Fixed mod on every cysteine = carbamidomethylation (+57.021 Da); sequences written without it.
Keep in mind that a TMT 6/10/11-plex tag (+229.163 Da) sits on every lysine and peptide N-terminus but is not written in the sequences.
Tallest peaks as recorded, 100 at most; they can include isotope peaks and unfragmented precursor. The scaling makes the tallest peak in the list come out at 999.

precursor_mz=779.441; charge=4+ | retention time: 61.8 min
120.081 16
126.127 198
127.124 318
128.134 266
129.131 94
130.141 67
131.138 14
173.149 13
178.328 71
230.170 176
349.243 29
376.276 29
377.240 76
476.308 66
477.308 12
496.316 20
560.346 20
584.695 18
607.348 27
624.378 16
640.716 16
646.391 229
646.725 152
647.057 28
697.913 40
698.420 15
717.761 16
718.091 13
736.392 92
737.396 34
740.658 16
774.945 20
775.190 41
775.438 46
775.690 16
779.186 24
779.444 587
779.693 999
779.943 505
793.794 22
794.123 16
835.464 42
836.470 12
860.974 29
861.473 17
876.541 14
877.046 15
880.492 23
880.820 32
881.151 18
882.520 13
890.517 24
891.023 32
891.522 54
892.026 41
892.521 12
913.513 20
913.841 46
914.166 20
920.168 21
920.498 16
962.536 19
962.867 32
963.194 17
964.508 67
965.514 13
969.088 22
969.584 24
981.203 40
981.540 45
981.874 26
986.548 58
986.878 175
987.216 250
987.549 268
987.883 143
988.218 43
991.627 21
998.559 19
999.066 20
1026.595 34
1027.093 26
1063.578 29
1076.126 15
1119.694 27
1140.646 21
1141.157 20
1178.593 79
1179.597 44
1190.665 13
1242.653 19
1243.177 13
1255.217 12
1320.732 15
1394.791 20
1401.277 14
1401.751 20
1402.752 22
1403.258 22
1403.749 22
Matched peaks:
m/z 376.276: y1
m/z 991.627: y5
m/z 496.316: y5++
m/z 1119.694: y7
m/z 560.346: y7++
m/z 624.378: y8++
m/z 1394.791: y9
m/z 697.913: y9++
m/z 876.541: y10++
m/z 584.695: y10+++
m/z 969.088: y12++
m/z 646.391: y12+++
m/z 1026.595: y13++
m/z 1076.126: y14++
m/z 717.761: y14+++
m/z 1140.646: y15++
m/z 793.794: y16+++
m/z 880.492: y18+++
m/z 913.513: y19+++
m/z 377.240: b1
m/z 476.308: b2
m/z 607.348: b3
m/z 736.392: b4
m/z 835.464: b5
m/z 964.508: b6
m/z 1063.578: b7
m/z 1178.593: b8
m/z 860.974: b11++
m/z 913.841: b19+++
m/z 349.243: a1
m/z 774.945: parent-H2O++++
m/z 775.190: parent-NH3++++
m/z 779.444: parent++++
m/z 120.081: F immonium
m/z 230.170: tag ion
m/z 126.127: reporter ion
m/z 127.124: reporter ion
m/z 128.134: reporter ion
m/z 129.131: reporter ion
m/z 130.141: reporter ion
m/z 131.138: reporter ion
m/z 477.308: b2 13C
m/z 646.725: y12+++ 13C
m/z 647.057: y12+++ 13C2
m/z 698.420: y9++ 13C
m/z 718.091: y14+++ 13C
m/z 737.396: b4 13C
m/z 775.438: parent-NH3++++ 13C
m/z 775.690: parent-NH3++++ 13C2
m/z 779.693: parent++++ 13C
m/z 779.943: parent++++ 13C2
m/z 794.123: y16+++ 13C
m/z 836.470: b5 13C
m/z 861.473: b11++ 13C
m/z 877.046: y10++ 13C
m/z 880.820: y18+++ 13C
m/z 881.151: y18+++ 13C2
m/z 965.514: b6 13C
m/z 969.584: y12++ 13C
m/z 1027.093: y13++ 13C
m/z 1141.157: y15++ 13C
m/z 1179.597: b8 13C
Plausible peptides:
1) FVMEVEVDGQKFQGAGSNKK (99%)
Modifications: only the fixed ones; Intensity explained: 75%; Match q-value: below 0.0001; Protein match: Interleukin enhancer-binding factor 3 (ILF3, Q12906); Position in protein: 555-574; Neutral mass: 3113.735 Da; Order not shown by the fragments: G9-Q10, G14-A15, G16-K19

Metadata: The sample was taken from Homo sapiens. Protease for the digest: trypsin. The measurements used Orbitrap Fusion Lumos as the mass spectrometer and HCD for fragmentation.